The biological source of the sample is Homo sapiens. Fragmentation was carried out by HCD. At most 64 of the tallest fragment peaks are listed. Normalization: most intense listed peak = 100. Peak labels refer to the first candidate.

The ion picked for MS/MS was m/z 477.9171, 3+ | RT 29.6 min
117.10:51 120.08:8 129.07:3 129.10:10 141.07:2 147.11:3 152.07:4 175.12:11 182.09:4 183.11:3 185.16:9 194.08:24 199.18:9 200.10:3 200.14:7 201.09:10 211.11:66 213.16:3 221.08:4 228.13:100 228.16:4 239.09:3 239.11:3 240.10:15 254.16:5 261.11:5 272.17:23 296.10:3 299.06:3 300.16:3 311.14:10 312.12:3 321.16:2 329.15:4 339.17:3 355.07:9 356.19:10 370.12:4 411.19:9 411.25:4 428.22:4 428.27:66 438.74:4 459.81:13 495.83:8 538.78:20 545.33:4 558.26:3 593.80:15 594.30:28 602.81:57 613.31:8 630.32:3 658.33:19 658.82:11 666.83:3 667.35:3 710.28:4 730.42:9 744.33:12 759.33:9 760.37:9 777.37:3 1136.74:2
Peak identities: 175.12 y1, 272.17 y2, 428.27 y3, 438.74 y7^2, 538.78 y9^2, 602.81 y10^2, 666.83 y11^2, 228.13 b2, 356.19 b3, 254.16 y2-18, 411.25 y3-17, 613.31 y5-17, 760.37 y6-17, 593.80 y10-18^2, 594.30 y10-17^2, 658.33 y11-17^2, 211.11 b2-17, 339.17 b3-17, 200.14 a2, 200.10 int QA, 201.09 int AE, 300.16 int AEV, 311.14 int QAE-18, 329.15 int QAE, 120.08 Imm-F
Proposed sequence: VQQAEVFSDRPR (very strong, 99%)
Modifications: none
Formula: C61H98N20O20
Calculated monoisotopic mass: 1430.7266 Da
Share of listed intensity explained: 64%
Bonds covered: 7 of 11
Protein match: Cytochrome P450 2U1 (CYP2U1, Q7Z449)
Position in protein: 141-152
Measured neutral mass: 1430.729 Da